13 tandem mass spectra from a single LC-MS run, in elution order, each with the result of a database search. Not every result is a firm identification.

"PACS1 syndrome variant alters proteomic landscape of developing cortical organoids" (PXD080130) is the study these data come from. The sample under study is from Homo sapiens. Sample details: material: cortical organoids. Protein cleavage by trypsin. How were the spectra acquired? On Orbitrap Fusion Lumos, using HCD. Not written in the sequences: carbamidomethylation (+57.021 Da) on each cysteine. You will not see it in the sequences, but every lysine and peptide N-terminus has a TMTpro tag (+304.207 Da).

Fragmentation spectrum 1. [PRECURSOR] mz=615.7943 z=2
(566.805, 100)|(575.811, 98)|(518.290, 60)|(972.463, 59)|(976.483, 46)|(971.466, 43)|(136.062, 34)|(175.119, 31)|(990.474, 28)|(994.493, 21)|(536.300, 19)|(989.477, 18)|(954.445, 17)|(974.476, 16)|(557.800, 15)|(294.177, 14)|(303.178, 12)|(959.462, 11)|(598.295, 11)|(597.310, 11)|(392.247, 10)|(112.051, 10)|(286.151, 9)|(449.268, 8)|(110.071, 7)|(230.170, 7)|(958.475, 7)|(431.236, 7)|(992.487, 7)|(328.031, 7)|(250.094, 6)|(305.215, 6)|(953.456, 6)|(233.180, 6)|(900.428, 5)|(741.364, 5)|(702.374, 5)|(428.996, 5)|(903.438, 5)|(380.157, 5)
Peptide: SGSPS(ph)QQR, moderate, 65%; alternatively SGS(ph)PSQQR, very low, 35%
Positional isomers that this scan does not fully resolve.
Species: Homo sapiens
Peak annotations, assuming the first:
(566.805, 100) "parent-H3PO4++"|(575.811, 98) "?"|(518.290, 60) "b3-H2O"|(972.463, 59) "?"|(976.483, 46) "?"|(971.466, 43) "?"|(136.062, 34) "?"|(175.119, 31) "y1"|(990.474, 28) "?"|(994.493, 21) "?"|(536.300, 19) "b3"|(989.477, 18) "?"|(954.445, 17) "?"|(974.476, 16) "?"|(557.800, 15) "?"|(294.177, 14) "?"|(303.178, 12) "y2"|(959.462, 11) "?"|(598.295, 11) "?"|(597.310, 11) "y5-H3PO4"|(392.247, 10) "b1"|(112.051, 10) "?"|(286.151, 9) "y2-NH3"|(449.268, 8) "b2"|(110.071, 7) "?"|(230.170, 7) "?"|(958.475, 7) "?"|(431.236, 7) "y3"|(992.487, 7) "?"|(328.031, 7) "?"|(250.094, 6) "?"|(305.215, 6) "intact tag"|(953.456, 6) "?"|(233.180, 6) "?"|(900.428, 5) "?"|(741.364, 5) "y7-H3PO4"|(702.374, 5) "b5-H3PO4"|(428.996, 5) "?"|(903.438, 5) "?"|(380.157, 5) "?"

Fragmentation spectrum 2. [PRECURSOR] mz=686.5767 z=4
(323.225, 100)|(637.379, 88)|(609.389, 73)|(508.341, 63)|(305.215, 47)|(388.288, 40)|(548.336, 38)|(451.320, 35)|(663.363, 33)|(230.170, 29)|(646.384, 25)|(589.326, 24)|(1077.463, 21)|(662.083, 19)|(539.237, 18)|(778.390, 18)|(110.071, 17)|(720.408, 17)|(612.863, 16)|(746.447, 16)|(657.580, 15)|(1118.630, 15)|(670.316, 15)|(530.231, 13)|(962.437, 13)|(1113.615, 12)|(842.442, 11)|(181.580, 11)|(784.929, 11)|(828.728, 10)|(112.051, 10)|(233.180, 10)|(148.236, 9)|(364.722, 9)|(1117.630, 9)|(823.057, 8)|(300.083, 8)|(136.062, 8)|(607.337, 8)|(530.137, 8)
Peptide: KDDDS(ph)DDESQSSHTGK, low, 40%; alternatively KDDDSDDESQS(ph)SHTGK, very low, 25%; alternatively KDDDSDDES(ph)QSSHTGK, very low, 15%; alternatively KDDDSDDESQSS(ph)HTGK, very low, 15%
Positional isomers that this scan does not fully resolve.
Species: Homo sapiens
Peak annotations, assuming the first:
(323.225, 100) "?"|(637.379, 88) "?"|(609.389, 73) "y3"|(508.341, 63) "y2"|(305.215, 47) "intact tag"|(388.288, 40) "?"|(548.336, 38) "?"|(451.320, 35) "y1"|(663.363, 33) "?"|(230.170, 29) "?"|(646.384, 25) "?"|(589.326, 24) "?"|(1077.463, 21) "?"|(662.083, 19) "parent-H3PO4++++"|(539.237, 18) "?"|(778.390, 18) "?"|(110.071, 17) "imm H"|(720.408, 17) "?"|(612.863, 16) "?"|(746.447, 16) "y4"|(657.580, 15) "?"|(1118.630, 15) "?"|(670.316, 15) "?"|(530.231, 13) "?"|(962.437, 13) "?"|(1113.615, 12) "?"|(842.442, 11) "?"|(181.580, 11) "?"|(784.929, 11) "?"|(828.728, 10) "?"|(112.051, 10) "?"|(233.180, 10) "?"|(148.236, 9) "?"|(364.722, 9) "y4-H2O++"|(1117.630, 9) "?"|(823.057, 8) "?"|(300.083, 8) "?"|(136.062, 8) "?"|(607.337, 8) "?"|(530.137, 8) "?"

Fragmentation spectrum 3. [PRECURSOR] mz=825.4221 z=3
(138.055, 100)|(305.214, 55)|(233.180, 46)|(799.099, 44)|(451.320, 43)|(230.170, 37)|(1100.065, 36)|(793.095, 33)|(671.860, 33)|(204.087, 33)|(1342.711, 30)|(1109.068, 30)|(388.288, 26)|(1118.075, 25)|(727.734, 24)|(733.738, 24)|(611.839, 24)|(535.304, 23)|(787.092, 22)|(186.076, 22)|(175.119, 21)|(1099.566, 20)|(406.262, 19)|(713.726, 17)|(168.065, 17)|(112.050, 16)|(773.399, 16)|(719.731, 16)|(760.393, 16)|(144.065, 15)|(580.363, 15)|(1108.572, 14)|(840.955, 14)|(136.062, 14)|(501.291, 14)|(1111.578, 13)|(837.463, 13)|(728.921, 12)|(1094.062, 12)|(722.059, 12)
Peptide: TES(ph)STEGKEQEEK, very low, 35%; alternatively TESS(ph)TEGKEQEEK, very low, 35%; alternatively TESST(ph)EGKEQEEK, very low, 20%
Positional isomers that this scan does not fully resolve.
Species: Homo sapiens
Peak annotations, assuming the first:
(138.055, 100) "?"|(305.214, 55) "intact tag"|(233.180, 46) "?"|(799.099, 44) "?"|(451.320, 43) "y1"|(230.170, 37) "?"|(1100.065, 36) "?"|(793.095, 33) "?"|(671.860, 33) "?"|(204.087, 33) "?"|(1342.711, 30) "?"|(1109.068, 30) "?"|(388.288, 26) "?"|(1118.075, 25) "?"|(727.734, 24) "?"|(733.738, 24) "?"|(611.839, 24) "?"|(535.304, 23) "b2"|(787.092, 22) "?"|(186.076, 22) "?"|(175.119, 21) "?"|(1099.566, 20) "?"|(406.262, 19) "b1"|(713.726, 17) "?"|(168.065, 17) "?"|(112.050, 16) "?"|(773.399, 16) "?"|(719.731, 16) "?"|(760.393, 16) "?"|(144.065, 15) "?"|(580.363, 15) "y2"|(1108.572, 14) "?"|(840.955, 14) "?"|(136.062, 14) "?"|(501.291, 14) "?"|(1111.578, 13) "?"|(837.463, 13) "y4"|(728.921, 12) "?"|(1094.062, 12) "?"|(722.059, 12) "?"

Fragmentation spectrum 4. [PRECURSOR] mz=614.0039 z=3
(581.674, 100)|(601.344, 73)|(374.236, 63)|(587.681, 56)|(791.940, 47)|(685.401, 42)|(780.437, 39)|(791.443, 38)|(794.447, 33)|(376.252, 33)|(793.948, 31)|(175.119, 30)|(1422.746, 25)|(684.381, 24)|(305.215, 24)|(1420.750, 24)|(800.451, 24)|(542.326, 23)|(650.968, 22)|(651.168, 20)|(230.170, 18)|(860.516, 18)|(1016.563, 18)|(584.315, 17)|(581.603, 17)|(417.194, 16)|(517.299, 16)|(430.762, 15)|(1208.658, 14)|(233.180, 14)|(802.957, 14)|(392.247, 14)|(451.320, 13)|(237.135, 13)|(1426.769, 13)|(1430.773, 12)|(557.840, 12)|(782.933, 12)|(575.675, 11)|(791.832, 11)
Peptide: S(ph)PGTPRPPGASK, very low, 30%; alternatively SPGT(ph)PRPPGASK, very low, 30%
Positional isomers that this scan does not fully resolve.
Peak annotations, assuming the first:
(581.674, 100) "?"|(601.344, 73) "?"|(374.236, 63) "?"|(587.681, 56) "?"|(791.940, 47) "?"|(685.401, 42) "?"|(780.437, 39) "?"|(791.443, 38) "?"|(794.447, 33) "?"|(376.252, 33) "?"|(793.948, 31) "?"|(175.119, 30) "?"|(1422.746, 25) "?"|(684.381, 24) "?"|(305.215, 24) "intact tag"|(1420.750, 24) "?"|(800.451, 24) "?"|(542.326, 23) "?"|(650.968, 22) "?"|(651.168, 20) "?"|(230.170, 18) "?"|(860.516, 18) "y6"|(1016.563, 18) "?"|(584.315, 17) "?"|(581.603, 17) "?"|(417.194, 16) "?"|(517.299, 16) "?"|(430.762, 15) "y6++"|(1208.658, 14) "?"|(233.180, 14) "?"|(802.957, 14) "?"|(392.247, 14) "?"|(451.320, 13) "y1"|(237.135, 13) "?"|(1426.769, 13) "?"|(1430.773, 12) "?"|(557.840, 12) "?"|(782.933, 12) "?"|(575.675, 11) "?"|(791.832, 11) "?"

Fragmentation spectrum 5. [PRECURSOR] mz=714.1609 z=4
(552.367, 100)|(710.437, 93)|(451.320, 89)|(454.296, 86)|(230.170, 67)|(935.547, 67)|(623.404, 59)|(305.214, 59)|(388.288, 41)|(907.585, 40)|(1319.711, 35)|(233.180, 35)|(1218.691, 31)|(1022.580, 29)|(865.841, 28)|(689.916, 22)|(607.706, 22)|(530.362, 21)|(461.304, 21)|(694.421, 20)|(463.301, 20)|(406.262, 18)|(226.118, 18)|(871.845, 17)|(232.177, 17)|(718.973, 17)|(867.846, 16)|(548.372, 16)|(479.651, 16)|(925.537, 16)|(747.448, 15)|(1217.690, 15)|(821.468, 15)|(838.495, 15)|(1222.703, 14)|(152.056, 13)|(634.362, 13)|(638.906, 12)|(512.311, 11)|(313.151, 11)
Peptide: TKS(ph)PKPAESPQSATK, very high, 98%
Elemental formula: C98[13C]28H214N23[15N]8O39P; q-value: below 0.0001; Species: Homo sapiens
Peak annotations:
(552.367, 100) "y2"|(710.437, 93) "y4"|(451.320, 89) "y1"|(454.296, 86) "b3-H3PO4++"|(230.170, 67) "?"|(935.547, 67) "y6"|(623.404, 59) "y3"|(305.214, 59) "intact tag"|(388.288, 41) "?"|(907.585, 40) "b3-H3PO4"|(1319.711, 35) "y10"|(233.180, 35) "?"|(1218.691, 31) "?"|(1022.580, 29) "y7"|(865.841, 28) "?"|(689.916, 22) "?"|(607.706, 22) "?"|(530.362, 21) "internal PK"|(461.304, 21) "?"|(694.421, 20) "?"|(463.301, 20) "?"|(406.262, 18) "b1"|(226.118, 18) "internal PQ"|(871.845, 17) "?"|(232.177, 17) "?"|(718.973, 17) "b5-H3PO4++"|(867.846, 16) "?"|(548.372, 16) "?"|(479.651, 16) "?"|(925.537, 16) "?"|(747.448, 15) "?"|(1217.690, 15) "?"|(821.468, 15) "y5-NH3"|(838.495, 15) "y5"|(1222.703, 14) "?"|(152.056, 13) "?"|(634.362, 13) "?"|(638.906, 12) "?"|(512.311, 11) "b5+++"|(313.151, 11) "internal SPQ"

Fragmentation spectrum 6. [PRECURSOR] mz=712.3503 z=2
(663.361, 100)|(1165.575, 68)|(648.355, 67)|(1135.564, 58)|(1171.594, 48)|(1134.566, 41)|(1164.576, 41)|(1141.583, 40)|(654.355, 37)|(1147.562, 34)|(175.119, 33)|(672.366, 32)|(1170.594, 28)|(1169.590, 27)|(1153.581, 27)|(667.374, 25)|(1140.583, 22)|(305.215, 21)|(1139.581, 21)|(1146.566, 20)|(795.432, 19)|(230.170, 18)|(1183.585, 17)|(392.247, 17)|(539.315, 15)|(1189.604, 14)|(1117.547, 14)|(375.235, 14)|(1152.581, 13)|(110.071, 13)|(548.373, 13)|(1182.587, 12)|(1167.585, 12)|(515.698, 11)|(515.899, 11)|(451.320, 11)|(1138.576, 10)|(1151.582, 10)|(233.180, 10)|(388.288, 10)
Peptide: SFQQSS(ph)LSR, moderate, 65%; alternatively SFQQS(ph)SLSR, very low, 30%
Positional isomers that this scan does not fully resolve.
Species: Homo sapiens
Peak annotations, assuming the first:
(663.361, 100) "parent-H3PO4++"|(1165.575, 68) "?"|(648.355, 67) "?"|(1135.564, 58) "?"|(1171.594, 48) "?"|(1134.566, 41) "?"|(1164.576, 41) "?"|(1141.583, 40) "?"|(654.355, 37) "?"|(1147.562, 34) "?"|(175.119, 33) "y1"|(672.366, 32) "?"|(1170.594, 28) "?"|(1169.590, 27) "?"|(1153.581, 27) "?"|(667.374, 25) "b3"|(1140.583, 22) "?"|(305.215, 21) "intact tag"|(1139.581, 21) "?"|(1146.566, 20) "?"|(795.432, 19) "b4"|(230.170, 18) "?"|(1183.585, 17) "?"|(392.247, 17) "b1"|(539.315, 15) "b2"|(1189.604, 14) "?"|(1117.547, 14) "?"|(375.235, 14) "y3"|(1152.581, 13) "?"|(110.071, 13) "?"|(548.373, 13) "?"|(1182.587, 12) "?"|(1167.585, 12) "?"|(515.698, 11) "?"|(515.899, 11) "?"|(451.320, 11) "?"|(1138.576, 10) "?"|(1151.582, 10) "?"|(233.180, 10) "?"|(388.288, 10) "?"

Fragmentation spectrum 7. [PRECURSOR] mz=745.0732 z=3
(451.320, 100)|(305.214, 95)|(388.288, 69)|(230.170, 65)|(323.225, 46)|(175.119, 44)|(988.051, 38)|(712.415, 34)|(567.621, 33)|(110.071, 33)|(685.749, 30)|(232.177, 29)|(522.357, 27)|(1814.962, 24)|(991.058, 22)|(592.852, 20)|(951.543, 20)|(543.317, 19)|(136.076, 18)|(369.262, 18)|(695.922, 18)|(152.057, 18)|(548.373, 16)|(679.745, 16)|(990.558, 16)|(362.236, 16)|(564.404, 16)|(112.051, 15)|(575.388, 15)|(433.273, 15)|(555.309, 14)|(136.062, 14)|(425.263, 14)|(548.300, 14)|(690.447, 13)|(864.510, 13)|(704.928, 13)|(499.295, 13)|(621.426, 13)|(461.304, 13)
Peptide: KTCSVSSSGS(ph)IK, moderate, 75%; alternatively KTCSVSSS(ph)GSIK, very low, 15%; alternatively KTCSVSS(ph)SGSIK, very low, 5%
Positional isomers that this scan does not fully resolve.
Species: Homo sapiens
Peak annotations, assuming the first:
(451.320, 100) "y1"|(305.214, 95) "intact tag"|(388.288, 69) "?"|(230.170, 65) "?"|(323.225, 46) "?"|(175.119, 44) "?"|(988.051, 38) "?"|(712.415, 34) "parent-H3PO4+++"|(567.621, 33) "?"|(110.071, 33) "?"|(685.749, 30) "?"|(232.177, 29) "?"|(522.357, 27) "?"|(1814.962, 24) "?"|(991.058, 22) "?"|(592.852, 20) "b5++"|(951.543, 20) "y7-H3PO4"|(543.317, 19) "b4++"|(136.076, 18) "?"|(369.262, 18) "b1++"|(695.922, 18) "?"|(152.057, 18) "?"|(548.373, 16) "?"|(679.745, 16) "?"|(990.558, 16) "?"|(362.236, 16) "?"|(564.404, 16) "y2"|(112.051, 15) "?"|(575.388, 15) "?"|(433.273, 15) "?"|(555.309, 14) "?"|(136.062, 14) "?"|(425.263, 14) "?"|(548.300, 14) "?"|(690.447, 13) "y4-H3PO4"|(864.510, 13) "y6-H3PO4"|(704.928, 13) "?"|(499.295, 13) "?"|(621.426, 13) "?"|(461.304, 13) "?"

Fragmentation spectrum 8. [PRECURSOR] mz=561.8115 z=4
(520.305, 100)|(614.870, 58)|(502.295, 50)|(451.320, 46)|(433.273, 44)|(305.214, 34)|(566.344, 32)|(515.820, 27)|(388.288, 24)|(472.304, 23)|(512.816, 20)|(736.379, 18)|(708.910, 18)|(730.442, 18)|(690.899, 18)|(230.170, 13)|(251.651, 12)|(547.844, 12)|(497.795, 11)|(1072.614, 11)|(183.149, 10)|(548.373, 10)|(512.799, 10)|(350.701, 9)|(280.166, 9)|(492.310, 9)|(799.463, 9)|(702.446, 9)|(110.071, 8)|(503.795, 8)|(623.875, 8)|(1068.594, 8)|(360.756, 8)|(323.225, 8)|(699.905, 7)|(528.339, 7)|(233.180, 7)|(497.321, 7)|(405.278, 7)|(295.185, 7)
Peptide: QSPISTPTSPGS(ph)LRK, high, 85%; alternatively QSPISTPTS(ph)PGSLRK, very low, 10%
Positional isomers that this scan does not fully resolve.
Elemental formula: C82[13C]14H165N22[15N]4O32P; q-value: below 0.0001; Species: Homo sapiens
Peak annotations, assuming the first:
(520.305, 100) "b2"|(614.870, 58) "y9-H3PO4++"|(502.295, 50) "b2-H2O"|(451.320, 46) "y1"|(433.273, 44) "b1"|(305.214, 34) "intact tag"|(566.344, 32) "y8-H3PO4++"|(515.820, 27) "y7-H3PO4++"|(388.288, 24) "?"|(472.304, 23) "y6-H3PO4++"|(512.816, 20) "?"|(736.379, 18) "?"|(708.910, 18) "y11-H3PO4++"|(730.442, 18) "b4"|(690.899, 18) "?"|(230.170, 13) "?"|(251.651, 12) "?"|(547.844, 12) "?"|(497.795, 11) "?"|(1072.614, 11) "?"|(183.149, 10) "?"|(548.373, 10) "?"|(512.799, 10) "?"|(350.701, 9) "?"|(280.166, 9) "?"|(492.310, 9) "a2"|(799.463, 9) "b5-H2O"|(702.446, 9) "a4"|(110.071, 8) "?"|(503.795, 8) "?"|(623.875, 8) "?"|(1068.594, 8) "?"|(360.756, 8) "y3++"|(323.225, 8) "?"|(699.905, 7) "?"|(528.339, 7) "?"|(233.180, 7) "?"|(497.321, 7) "?"|(405.278, 7) "a1"|(295.185, 7) "?"

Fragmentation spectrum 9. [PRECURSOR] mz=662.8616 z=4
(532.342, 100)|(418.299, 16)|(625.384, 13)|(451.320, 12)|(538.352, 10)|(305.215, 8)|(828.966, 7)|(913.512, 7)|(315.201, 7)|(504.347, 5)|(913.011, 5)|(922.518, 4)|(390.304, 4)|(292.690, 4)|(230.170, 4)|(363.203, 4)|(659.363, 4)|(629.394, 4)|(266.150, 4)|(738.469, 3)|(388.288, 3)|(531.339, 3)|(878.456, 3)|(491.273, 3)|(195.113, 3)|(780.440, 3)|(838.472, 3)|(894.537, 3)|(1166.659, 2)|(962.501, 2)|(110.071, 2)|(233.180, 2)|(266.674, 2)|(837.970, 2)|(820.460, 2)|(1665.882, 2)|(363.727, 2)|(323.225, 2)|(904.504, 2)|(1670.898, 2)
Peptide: LNPPPAPPARS(ph)PTTELSSK, high, 95%
Elemental formula: C102[13C]14H193N26[15N]4O37P; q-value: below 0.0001; Species: Homo sapiens
Peak annotations:
(532.342, 100) "b2"|(418.299, 16) "b1"|(625.384, 13) "y3"|(451.320, 12) "y1"|(538.352, 10) "y2"|(305.215, 8) "intact tag"|(828.966, 7) "y13-H3PO4++"|(913.512, 7) "y15-H3PO4++ isotope"|(315.201, 7) "?"|(504.347, 5) "a2"|(913.011, 5) "y15-H3PO4++"|(922.518, 4) "?"|(390.304, 4) "a1"|(292.690, 4) "?"|(230.170, 4) "?"|(363.203, 4) "internal PPPA"|(659.363, 4) "?"|(629.394, 4) "b3"|(266.150, 4) "internal PPA"|(738.469, 3) "y4"|(388.288, 3) "?"|(531.339, 3) "?"|(878.456, 3) "?"|(491.273, 3) "?"|(195.113, 3) "internal PP"|(780.440, 3) "y12-H3PO4++"|(838.472, 3) "?"|(894.537, 3) "b6"|(1166.659, 2) "y8"|(962.501, 2) "?"|(110.071, 2) "?"|(233.180, 2) "?"|(266.674, 2) "?"|(837.970, 2) "?"|(820.460, 2) "?"|(1665.882, 2) "?"|(363.727, 2) "?"|(323.225, 2) "?"|(904.504, 2) "?"|(1670.898, 2) "?"

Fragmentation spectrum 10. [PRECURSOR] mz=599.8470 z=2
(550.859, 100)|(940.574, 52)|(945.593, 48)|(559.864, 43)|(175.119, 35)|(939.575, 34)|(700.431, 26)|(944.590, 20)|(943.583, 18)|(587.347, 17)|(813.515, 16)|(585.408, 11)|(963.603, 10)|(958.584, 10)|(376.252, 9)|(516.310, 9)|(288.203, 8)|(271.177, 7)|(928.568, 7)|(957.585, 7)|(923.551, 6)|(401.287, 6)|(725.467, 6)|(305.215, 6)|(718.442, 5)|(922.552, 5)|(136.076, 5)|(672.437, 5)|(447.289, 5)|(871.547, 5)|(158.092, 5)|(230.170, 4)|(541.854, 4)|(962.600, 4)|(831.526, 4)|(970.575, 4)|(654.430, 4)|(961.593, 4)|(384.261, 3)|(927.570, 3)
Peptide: AAS(ph)ALLLR, very high, 99%
Elemental formula: C44[13C]7H93N12[15N]2O16P; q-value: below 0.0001; Species: Homo sapiens
Peak annotations:
(550.859, 100) "parent-H3PO4++"|(940.574, 52) "?"|(945.593, 48) "?"|(559.864, 43) "?"|(175.119, 35) "y1"|(939.575, 34) "?"|(700.431, 26) "b5-H3PO4"|(944.590, 20) "?"|(943.583, 18) "?"|(587.347, 17) "b4-H3PO4"|(813.515, 16) "b6-H3PO4"|(585.408, 11) "y5"|(963.603, 10) "?"|(958.584, 10) "?"|(376.252, 9) "b1"|(516.310, 9) "b3-H3PO4"|(288.203, 8) "y2"|(271.177, 7) "y2-NH3"|(928.568, 7) "?"|(957.585, 7) "?"|(923.551, 6) "?"|(401.287, 6) "y3"|(725.467, 6) "y7-H3PO4"|(305.215, 6) "intact tag"|(718.442, 5) "?"|(922.552, 5) "?"|(136.076, 5) "?"|(672.437, 5) "?"|(447.289, 5) "b2"|(871.547, 5) "?"|(158.092, 5) "y1-NH3"|(230.170, 4) "?"|(541.854, 4) "?"|(962.600, 4) "?"|(831.526, 4) "?"|(970.575, 4) "?"|(654.430, 4) "y6-H3PO4"|(961.593, 4) "?"|(384.261, 3) "y3-NH3"|(927.570, 3) "?"

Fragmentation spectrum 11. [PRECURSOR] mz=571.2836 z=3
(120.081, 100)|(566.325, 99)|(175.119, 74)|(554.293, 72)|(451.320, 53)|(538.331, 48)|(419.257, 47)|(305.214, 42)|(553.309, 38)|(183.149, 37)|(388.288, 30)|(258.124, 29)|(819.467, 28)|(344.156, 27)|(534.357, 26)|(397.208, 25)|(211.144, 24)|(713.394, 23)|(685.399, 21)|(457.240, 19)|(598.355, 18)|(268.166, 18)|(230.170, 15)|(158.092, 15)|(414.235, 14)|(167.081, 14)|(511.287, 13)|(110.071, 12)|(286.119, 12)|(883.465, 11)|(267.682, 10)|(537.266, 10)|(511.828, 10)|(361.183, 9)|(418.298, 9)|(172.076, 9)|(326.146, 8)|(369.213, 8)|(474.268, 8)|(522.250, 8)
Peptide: GGFFSS(ph)FM(ox)K, low, 50%; alternatively GGFFS(ph)SFM(ox)K, low, 50%
Positional isomers that this scan does not fully resolve.
Species: Homo sapiens
Peak annotations, assuming the first:
(120.081, 100) "imm F"|(566.325, 99) "b3"|(175.119, 74) "?"|(554.293, 72) "?"|(451.320, 53) "y1"|(538.331, 48) "a3"|(419.257, 47) "b2"|(305.214, 42) "intact tag"|(553.309, 38) "?"|(183.149, 37) "?"|(388.288, 30) "?"|(258.124, 29) "?"|(819.467, 28) "?"|(344.156, 27) "?"|(534.357, 26) "y2-CH4SO"|(397.208, 25) "?"|(211.144, 24) "?"|(713.394, 23) "b4"|(685.399, 21) "a4"|(457.240, 19) "?"|(598.355, 18) "y2"|(268.166, 18) "?"|(230.170, 15) "?"|(158.092, 15) "?"|(414.235, 14) "?"|(167.081, 14) "?"|(511.287, 13) "?"|(110.071, 12) "?"|(286.119, 12) "?"|(883.465, 11) "?"|(267.682, 10) "?"|(537.266, 10) "?"|(511.828, 10) "?"|(361.183, 9) "?"|(418.298, 9) "?"|(172.076, 9) "?"|(326.146, 8) "?"|(369.213, 8) "?"|(474.268, 8) "?"|(522.250, 8) "?"

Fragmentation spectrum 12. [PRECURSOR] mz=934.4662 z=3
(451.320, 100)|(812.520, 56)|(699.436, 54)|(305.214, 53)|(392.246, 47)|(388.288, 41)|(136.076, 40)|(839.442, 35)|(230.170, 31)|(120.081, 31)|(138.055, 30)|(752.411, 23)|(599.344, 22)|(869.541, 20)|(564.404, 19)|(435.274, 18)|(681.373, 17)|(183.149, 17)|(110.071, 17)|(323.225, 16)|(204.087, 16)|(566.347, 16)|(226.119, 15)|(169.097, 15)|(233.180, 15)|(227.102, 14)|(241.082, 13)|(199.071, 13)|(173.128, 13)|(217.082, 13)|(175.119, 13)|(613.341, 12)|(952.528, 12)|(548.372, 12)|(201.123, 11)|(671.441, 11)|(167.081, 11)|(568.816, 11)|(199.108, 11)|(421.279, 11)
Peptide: SPPLIGS(ph)ESAYESFLSADDK, low, 50%; alternatively SPPLIGSES(ph)AYESFLSADDK, low, 40%
Positional isomers that this scan does not fully resolve.
Species: Homo sapiens
Peak annotations, assuming the first:
(451.320, 100) "y1"|(812.520, 56) "b5"|(699.436, 54) "b4"|(305.214, 53) "intact tag"|(392.246, 47) "b1"|(388.288, 41) "?"|(136.076, 40) "imm Y"|(839.442, 35) "y5"|(230.170, 31) "?"|(120.081, 31) "imm F"|(138.055, 30) "?"|(752.411, 23) "y4"|(599.344, 22) "?"|(869.541, 20) "b6"|(564.404, 19) "?"|(435.274, 18) "?"|(681.373, 17) "y3"|(183.149, 17) "?"|(110.071, 17) "?"|(323.225, 16) "?"|(204.087, 16) "?"|(566.347, 16) "y2"|(226.119, 15) "?"|(169.097, 15) "?"|(233.180, 15) "?"|(227.102, 14) "?"|(241.082, 13) "?"|(199.071, 13) "internal ES-H2O"|(173.128, 13) "internal LS-CO"|(217.082, 13) "internal ES"|(175.119, 13) "?"|(613.341, 12) "?"|(952.528, 12) "y6"|(548.372, 12) "?"|(201.123, 11) "internal LS"|(671.441, 11) "a4"|(167.081, 11) "?"|(568.816, 11) "?"|(199.108, 11) "?"|(421.279, 11) "internal PPLI"

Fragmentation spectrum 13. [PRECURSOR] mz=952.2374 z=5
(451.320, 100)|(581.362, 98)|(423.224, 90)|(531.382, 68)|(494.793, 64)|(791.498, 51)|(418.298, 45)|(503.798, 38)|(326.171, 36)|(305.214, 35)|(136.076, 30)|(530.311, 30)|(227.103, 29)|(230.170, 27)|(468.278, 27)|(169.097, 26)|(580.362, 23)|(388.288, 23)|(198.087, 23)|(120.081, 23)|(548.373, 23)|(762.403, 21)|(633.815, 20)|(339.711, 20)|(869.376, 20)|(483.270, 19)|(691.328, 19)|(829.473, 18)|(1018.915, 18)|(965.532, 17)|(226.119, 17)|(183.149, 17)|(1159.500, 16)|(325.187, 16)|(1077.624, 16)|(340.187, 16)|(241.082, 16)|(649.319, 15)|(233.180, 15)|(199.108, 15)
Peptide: YLPLNTALY(ph)EPPLDPELPALDSDGDS(ph)DDGEDGRGDEK, low, 45%; alternatively YLPLNTALYEPPLDPELPALDS(ph)DGDS(ph)DDGEDGRGDEK, very low, 20%; alternatively YLPLNT(ph)ALYEPPLDPELPALDSDGDS(ph)DDGEDGRGDEK, very low, 20%
Positional isomers that this scan does not fully resolve.
Peak annotations, assuming the first:
(451.320, 100) "y1"|(581.362, 98) "b2"|(423.224, 90) "internal PPLD"|(531.382, 68) "?"|(494.793, 64) "?"|(791.498, 51) "b4"|(418.298, 45) "?"|(503.798, 38) "?"|(326.171, 36) "internal PLD"|(305.214, 35) "intact tag"|(136.076, 30) "imm Y"|(530.311, 30) "?"|(227.103, 29) "?"|(230.170, 27) "?"|(468.278, 27) "b1"|(169.097, 26) "?"|(580.362, 23) "y2"|(388.288, 23) "?"|(198.087, 23) "?"|(120.081, 23) "?"|(548.373, 23) "?"|(762.403, 21) "?"|(633.815, 20) "y9++"|(339.711, 20) "?"|(869.376, 20) "y14-H3PO4++"|(483.270, 19) "y6++"|(691.328, 19) "y10++"|(829.473, 18) "?"|(1018.915, 18) "?"|(965.532, 17) "y6"|(226.119, 17) "?"|(183.149, 17) "?"|(1159.500, 16) "?"|(325.187, 16) "internal PLN"|(1077.624, 16) "b7"|(340.187, 16) "internal PEL"|(241.082, 16) "?"|(649.319, 15) "internal PPLDPE"|(233.180, 15) "?"|(199.108, 15) "?"